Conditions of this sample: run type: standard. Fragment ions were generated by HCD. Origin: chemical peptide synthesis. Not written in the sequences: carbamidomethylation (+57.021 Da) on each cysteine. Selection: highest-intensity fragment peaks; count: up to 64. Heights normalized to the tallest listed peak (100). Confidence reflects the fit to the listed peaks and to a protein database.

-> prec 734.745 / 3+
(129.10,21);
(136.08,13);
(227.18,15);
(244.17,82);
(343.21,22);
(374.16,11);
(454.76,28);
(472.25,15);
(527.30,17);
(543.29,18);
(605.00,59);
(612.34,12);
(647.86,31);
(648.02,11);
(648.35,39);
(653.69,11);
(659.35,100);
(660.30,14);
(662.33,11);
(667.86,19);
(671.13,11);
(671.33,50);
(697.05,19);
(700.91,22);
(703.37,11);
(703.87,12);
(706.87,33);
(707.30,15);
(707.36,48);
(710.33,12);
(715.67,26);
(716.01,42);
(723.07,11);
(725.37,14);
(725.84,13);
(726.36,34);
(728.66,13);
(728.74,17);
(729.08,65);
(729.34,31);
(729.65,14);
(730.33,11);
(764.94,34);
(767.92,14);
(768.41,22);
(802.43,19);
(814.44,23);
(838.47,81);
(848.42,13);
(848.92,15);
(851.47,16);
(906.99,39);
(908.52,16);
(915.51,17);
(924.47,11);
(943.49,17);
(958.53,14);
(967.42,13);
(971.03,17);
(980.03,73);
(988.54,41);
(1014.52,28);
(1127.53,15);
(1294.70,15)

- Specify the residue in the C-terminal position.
  Lysine (K)

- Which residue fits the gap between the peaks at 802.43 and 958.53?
  The two peaks differ by 156.10; this matches arginine (R), residue mass 156.10.

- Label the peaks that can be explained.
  {"y2 +PK": 244.17, "y9": 908.52, "y9^2": 454.76, "y14^2": 700.91, "y15^2 +Q": 764.94, "y16^2 +F": 838.47, "y17^2 +H": 906.99, "y17^3": 605.00, "y18^2 +Y": 988.54, "y18^3": 659.35, "y19^3 +L": 697.05, "b2 +LL": 227.18, "b4 +YH": 527.30, "b6 +FQ": 802.43, "b7 +R": 958.53, "b10^2 +PPA": 612.34, "b11 +A": 1294.70, "b11^2": 647.86, "b16^2": 851.47, "b17^2 +K": 915.51, "b18^2 +E": 980.03, "y1-H2O": 129.10, "b18-H2O^2": 971.03, "parent-H2O^3": 728.74, "parent-NH3^3": 729.08, "imm Y": 136.08, "b11^2 M+1": 648.35}

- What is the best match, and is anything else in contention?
  LLYHFQRPPAAPAAPAKEPK [0.99]